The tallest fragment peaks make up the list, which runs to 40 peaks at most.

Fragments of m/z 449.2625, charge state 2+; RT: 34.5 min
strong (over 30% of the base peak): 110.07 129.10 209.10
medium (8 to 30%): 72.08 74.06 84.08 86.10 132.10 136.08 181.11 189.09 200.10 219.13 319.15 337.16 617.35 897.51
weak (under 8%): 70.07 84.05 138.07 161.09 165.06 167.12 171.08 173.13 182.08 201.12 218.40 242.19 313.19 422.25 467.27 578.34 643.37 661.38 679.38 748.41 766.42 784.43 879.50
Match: HAQIKTSL - 99%
Precursor error: +2.8 ppm; Matched intensity: 76%; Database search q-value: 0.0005; Source protein: Growth/differentiation factor 15 (GDF15, Q99988); Taxon: Homo sapiens; Neutral mass: 896.510 Da; Residues the ladder does not order: H1-A2, I4-K5
Assignments: 110.07 = Imm-H, 209.10 = b2, 84.08 = Imm-K-NH3, 86.10 = Imm-L/I, 897.51 = p, 219.13 = y2, 181.11 = a2, 189.09 = internal TS, 337.16 = b3, 319.15 = b3-H2O, 132.10 = y1, 200.10 = internal AQ, 74.06 = Imm-T, 242.19 = internal IK, 766.42 = b7, 84.05 = Imm-Q-NH3, 578.34 = b5, 161.09 = internal TS-CO, 313.19 = internal AQI, 661.38 = b6-H2O, 748.41 = b7-H2O, 171.08 = internal TS-H2O, 201.12 = y2-H2O

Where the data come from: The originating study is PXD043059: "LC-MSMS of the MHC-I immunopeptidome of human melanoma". organism=Homo sapiens. Sample conditions: extract: MHC class I immunoprecipitated peptides. Data were acquired on peptides that had not been treated with a protease. Data acquired on orbitrap.